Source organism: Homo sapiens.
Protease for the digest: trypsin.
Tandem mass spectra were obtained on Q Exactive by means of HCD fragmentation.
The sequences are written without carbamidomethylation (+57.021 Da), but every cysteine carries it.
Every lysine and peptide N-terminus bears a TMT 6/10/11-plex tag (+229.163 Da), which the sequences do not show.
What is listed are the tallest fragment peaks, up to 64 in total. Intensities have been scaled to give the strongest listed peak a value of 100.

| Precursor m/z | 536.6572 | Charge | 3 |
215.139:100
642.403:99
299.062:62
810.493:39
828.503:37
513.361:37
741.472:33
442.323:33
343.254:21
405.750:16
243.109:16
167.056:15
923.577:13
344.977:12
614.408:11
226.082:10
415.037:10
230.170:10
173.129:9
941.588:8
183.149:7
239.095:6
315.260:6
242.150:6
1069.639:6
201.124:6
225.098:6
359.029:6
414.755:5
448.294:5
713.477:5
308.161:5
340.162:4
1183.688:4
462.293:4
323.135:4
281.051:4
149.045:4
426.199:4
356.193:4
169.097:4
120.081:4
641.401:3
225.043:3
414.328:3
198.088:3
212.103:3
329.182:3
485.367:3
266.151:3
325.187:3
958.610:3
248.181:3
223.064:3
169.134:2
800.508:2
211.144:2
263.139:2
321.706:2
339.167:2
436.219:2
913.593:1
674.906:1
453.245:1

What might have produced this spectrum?
LVAEVSLQNPLPV
Match confidence: near certain
Close rivals: -

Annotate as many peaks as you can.
y2 = 215.14, b4 = 642.40, b6-H2O = 810.49, b6 = 828.50, b3 = 513.36, b5 = 741.47, b2 = 442.32, b1 = 343.25, internal-QN = 243.11, b7-H2O = 923.58, a4 = 614.41, whole tag = 230.17, internal-SL-CO = 173.13, b7 = 941.59, internal-PL-CO = 183.15, a1 = 315.26, internal-LQ = 242.15, b8 = 1069.64, internal-SL = 201.12, a5 = 713.48, internal-QNP = 340.16, b9 = 1183.69, internal-LQN = 356.19, a2 = 414.33, internal-NP = 212.10, internal-SLQ = 329.18, a3 = 485.37, internal-NPL = 325.19, a6 = 800.51, internal-PL = 211.14, a7 = 913.59, internal-LQNP = 453.25

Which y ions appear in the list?
y2.